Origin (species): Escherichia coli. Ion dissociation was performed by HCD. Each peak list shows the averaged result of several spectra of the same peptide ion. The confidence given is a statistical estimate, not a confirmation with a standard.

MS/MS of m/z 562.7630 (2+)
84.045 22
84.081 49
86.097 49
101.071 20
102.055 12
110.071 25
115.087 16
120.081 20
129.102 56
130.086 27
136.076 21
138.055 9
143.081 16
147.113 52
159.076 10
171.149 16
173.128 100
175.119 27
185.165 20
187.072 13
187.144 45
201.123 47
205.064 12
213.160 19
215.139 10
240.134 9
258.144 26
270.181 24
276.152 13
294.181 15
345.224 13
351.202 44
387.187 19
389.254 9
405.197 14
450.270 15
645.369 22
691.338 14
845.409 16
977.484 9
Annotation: 175.12 y1 +R | 645.37 y7 | 977.48 y11 | 205.06 b2 +M(ox)G | 845.41 y9-H2O
Peptide matches:
* M(ox)GGSMGSVVGAR | 85%
Mods: oxidation on M1; Backbone bonds with an ion: 4 of 11; Protein's organism: Escherichia coli